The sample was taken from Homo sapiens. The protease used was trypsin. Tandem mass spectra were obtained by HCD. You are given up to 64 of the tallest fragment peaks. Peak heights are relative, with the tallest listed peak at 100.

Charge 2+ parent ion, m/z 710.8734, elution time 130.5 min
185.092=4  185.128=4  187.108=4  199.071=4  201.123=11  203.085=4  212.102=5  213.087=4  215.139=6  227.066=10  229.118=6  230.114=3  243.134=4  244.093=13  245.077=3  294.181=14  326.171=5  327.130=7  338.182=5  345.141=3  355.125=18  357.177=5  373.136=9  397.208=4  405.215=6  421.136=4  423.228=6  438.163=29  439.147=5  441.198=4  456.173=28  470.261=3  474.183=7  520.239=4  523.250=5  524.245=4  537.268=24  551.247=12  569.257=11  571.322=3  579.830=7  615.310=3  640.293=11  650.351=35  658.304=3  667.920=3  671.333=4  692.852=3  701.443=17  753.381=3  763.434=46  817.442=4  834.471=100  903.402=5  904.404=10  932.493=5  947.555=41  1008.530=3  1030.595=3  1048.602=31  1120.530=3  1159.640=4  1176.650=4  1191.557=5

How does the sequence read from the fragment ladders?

The precursor ion at m/z 710.8734 carries charge 2+, so its neutral mass is 1419.732 Da.

y series, C-terminal residue first, counted from water plus a proton (19.018):
y2 294.181: +275.163 = a mass that would fit F + K
y3 423.228: +129.047 = maybe E
y4 537.268: +114.040 = N
y5 650.351: +113.083 = L/I
y6 763.434: +113.083 = L/I
y7 834.471: +71.037 = A
y8 947.555: +113.084 = L/I
y9 1048.602: +101.047 = T
The whole peptide (MH+) lies 372.14 above the last y ion, matching a gap of unknown composition

b series read N-terminus first; origin at a proton (1.007):
b2 245.077: +244.070 = a mass that would fit D + E, or M(+15.99) + P
b3 373.136: +128.059 = Q
b4 474.183: +101.047 = T
b6 658.304: +184.121 = a mass that would fit A + L/I

What the steps support is [gap 244.070]QTLALLN[gap 129.047][gap 275.163]; they leave the rest open. L = Leu or Ile.

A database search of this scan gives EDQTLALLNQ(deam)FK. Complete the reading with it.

- ED: calculated 244.070, observed 244.070
- Q(deam): calculated 129.043, observed 129.047
- FK: calculated 275.163, observed 275.163
Total: 1419.725 Da calculated, 1419.732 Da from the precursor.

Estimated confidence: fairly confident
Other contenders: EDQTLALLN(deam)QFK (doubtful)
What each peak is (top candidate): 294.181 (y2); 423.228 (y3); 537.268 (y4); 650.351 (y5); 763.434 (y6); 834.471 (y7); 947.555 (y8); 1048.602 (y9); 245.077 (b2); 373.136 (b3); 474.183 (b4); 658.304 (b6); 405.215 (y3-H2O); 520.239 (y4-NH3); 817.442 (y7-NH3); 1030.595 (y9-H2O); 1159.640 (y10-NH3); 579.830 (y10-H2O 2+); 227.066 (b2-H2O); 355.125 (b3-H2O); 456.173 (b4-H2O); 569.257 (b5-H2O); 640.293 (b6-H2O); 753.381 (b7-H2O); 345.141 (a3); 185.128 (internal-LA); 212.102 (internal-QT-H2O); 215.139 (internal-TL); 230.114 (internal-QT); 244.093 (internal-DQ); 357.177 (internal-LNQ(deam)); 470.261 (internal-LLNQ(deam))